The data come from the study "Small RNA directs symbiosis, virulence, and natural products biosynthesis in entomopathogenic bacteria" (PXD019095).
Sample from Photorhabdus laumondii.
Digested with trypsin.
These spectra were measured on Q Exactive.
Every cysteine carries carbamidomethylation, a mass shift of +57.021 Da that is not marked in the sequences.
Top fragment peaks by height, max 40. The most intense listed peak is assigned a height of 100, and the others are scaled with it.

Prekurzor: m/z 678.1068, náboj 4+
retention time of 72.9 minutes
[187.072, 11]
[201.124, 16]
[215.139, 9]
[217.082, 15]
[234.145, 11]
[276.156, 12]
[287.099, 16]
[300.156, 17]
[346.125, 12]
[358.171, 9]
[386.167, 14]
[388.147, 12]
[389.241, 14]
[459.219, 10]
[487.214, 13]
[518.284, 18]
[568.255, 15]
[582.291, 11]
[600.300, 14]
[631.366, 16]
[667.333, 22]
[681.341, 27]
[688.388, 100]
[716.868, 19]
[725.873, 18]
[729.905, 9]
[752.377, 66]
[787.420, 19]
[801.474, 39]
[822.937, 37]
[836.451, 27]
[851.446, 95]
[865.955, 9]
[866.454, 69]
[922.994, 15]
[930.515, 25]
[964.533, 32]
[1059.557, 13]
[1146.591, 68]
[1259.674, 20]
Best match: AMLHDIAVLTN(+0.98)GNVISEEIGLELEK
Estimated probability: 85%
Alternative assignments: AMLHDIAVLTNGN(+0.98)VISEEIGLELEK (prob. 10%)
Positional isomers that this scan does not fully resolve.
Mods: deamidation on N11 | Formula: C118H197N29O41S | Calculated monoisotopic mass: 2708.3942 Da | From protein: Chaperonin GroEL (groEL, Q7MAZ7) | Species: Photorhabdus laumondii | Residues whose order the peaks leave open: A1-M2, L3-D5, T10-V14, E24-K25
Interpreted peaks for the leading candidate: 276.156 y2 +EK, 389.241 y3 +L, 518.284 y4 +E, 631.366 y5 +L, 688.388 y6 +G, 801.474 y7 +I, 930.515 y8 +E, 1059.557 y9 +E, 1146.591 y10 +S, 1259.674 y11 +I, 836.451 y23+++, 568.255 b5, 681.341 b6 +I, 752.377 b7 +A, 851.446 b8 +V, 964.533 b9 +L, 725.873 b14++, 582.291 b11-NH3++, 667.333 b13-H2O++, 716.868 b14-H2O++, 201.124 internal IS, 215.139 internal LT, 217.082 internal TN(+0.98), 287.099 internal N(+0.98)GN, 300.156 internal DIA, 346.125 internal SEE, 386.167 internal N(+0.98)GNV, 388.147 internal TN(+0.98)GN